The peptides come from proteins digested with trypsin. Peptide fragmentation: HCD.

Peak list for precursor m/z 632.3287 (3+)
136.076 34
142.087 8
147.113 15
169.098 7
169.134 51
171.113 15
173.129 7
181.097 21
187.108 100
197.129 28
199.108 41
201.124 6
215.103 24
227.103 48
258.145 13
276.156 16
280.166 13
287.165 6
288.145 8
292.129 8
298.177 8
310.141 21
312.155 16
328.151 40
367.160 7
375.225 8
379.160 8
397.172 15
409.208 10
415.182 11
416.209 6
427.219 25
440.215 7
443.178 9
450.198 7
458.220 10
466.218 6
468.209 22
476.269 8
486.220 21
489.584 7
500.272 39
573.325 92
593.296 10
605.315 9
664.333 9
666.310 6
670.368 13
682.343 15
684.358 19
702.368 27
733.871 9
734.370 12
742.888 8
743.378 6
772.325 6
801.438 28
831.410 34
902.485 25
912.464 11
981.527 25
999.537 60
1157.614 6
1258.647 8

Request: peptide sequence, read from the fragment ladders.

The precursor, m/z 632.3287 with charge state 3+, has neutral mass 1893.964 Da.

Reading the y ions from the C-terminus, with water plus a proton (19.018) as the start:
y1 147.113: +128.095 = K
y2 276.156: +129.043 = E
y3 375.225: +99.069 = V
y4 476.269: +101.044 = T
y5 573.325: +97.056 = P
y6 702.368: +129.043 = E
y7 801.438: +99.070 = V
y8 902.485: +101.047 = T
y9 999.537: +97.052 = P
y11 1157.614: +158.077 = perhaps A + S, or G + T (order unknown)
y12 1258.647: +101.033 = T
What is left from the last y ion to MH+: 636.32 = a gap of unknown composition

b series (read from the N-terminus; start 1.007, a proton):
b2 215.103: +214.096 = perhaps D + V (order unknown)
b3 312.155: +97.052 = P

Between the cleavages of b 312.155 and y 1258.647, by the precursor mass: 325.18 = a gap of unknown composition

Combined: <214.096>P<325.18>T<158.077>PTVEPTVEK. These steps give only the mass of each gap.

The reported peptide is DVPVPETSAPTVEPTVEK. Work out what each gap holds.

214.096: DV, 214.095 by calculation
325.18: VPE, 325.164 by calculation
158.077: SA, 158.069 by calculation
Calculated mass 1893.957 Da; observed 1893.964 Da.

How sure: 0.99
Labelled peaks: y1 (147.11), internal AP (169.10), internal VP-28 (169.13), internal PT-28 (171.11), internal TV-28 (173.13), internal PT-18 (181.10), a2 (187.11), internal VP (197.13), internal PT (199.11), internal TV (201.12), b2 (215.10), internal PE (227.10), y2-18 (258.15), y2 (276.16), internal PTV-18 (280.17), y5(2+) (287.17), internal PTV (298.18), internal PET-18 (310.14), b3 (312.16), internal PET (328.15), y3 (375.23), internal PETS (415.18), internal VPET (427.22), y4 (476.27), internal PETSA (486.22), y9(2+) (500.27), y5 (573.33), y6-18 (684.36), y6 (702.37), y14-18(2+) (733.87), y14-17(2+) (734.37), y7 (801.44), y8 (902.49), y9-18 (981.53), y9 (999.54), y11 (1157.61), y12 (1258.65)